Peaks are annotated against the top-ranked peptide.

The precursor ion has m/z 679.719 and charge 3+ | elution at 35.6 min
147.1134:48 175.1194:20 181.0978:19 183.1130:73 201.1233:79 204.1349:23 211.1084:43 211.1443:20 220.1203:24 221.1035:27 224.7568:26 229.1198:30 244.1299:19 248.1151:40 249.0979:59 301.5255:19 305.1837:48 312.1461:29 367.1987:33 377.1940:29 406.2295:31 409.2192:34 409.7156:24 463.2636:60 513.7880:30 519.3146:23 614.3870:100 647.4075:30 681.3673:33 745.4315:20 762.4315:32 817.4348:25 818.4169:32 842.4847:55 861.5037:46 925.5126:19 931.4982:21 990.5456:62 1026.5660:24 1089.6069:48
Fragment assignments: y1 +K (147.1134) | y4 +STA (406.2295) | y5 +I (519.3146) | y6 +K (647.4075) | y7 +D (762.4315) | y8 +V (861.5037) | y9 +E (990.5456) | y10 +V (1089.6069) | y2-NH3 (201.1233) | b2-H2O (248.1151) | b2-NH3 (249.0979) | b3-NH3 (377.1940) | b8-H2O (817.4348) | b8-NH3 (818.4169) | b8-H2O++ (409.2192) | b8-NH3++ (409.7156) | b9-NH3 (931.4982) | int. DI (229.1198) | int. DK (244.1299)
Assignment: QHKVAVGDIVEVDKISTAK [0.90]
Theoretical neutral mass: 2036.1266 Da
Explained intensity: 49%
Cleavages seen: 8 of 18
Precursor neutral mass: 2036.135 Da

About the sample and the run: Source organism: Streptomyces peucetius subsp. caesius. Digestion enzyme: trypsin. Mass spectrometer Q Exactive HF, fragmentation HCD.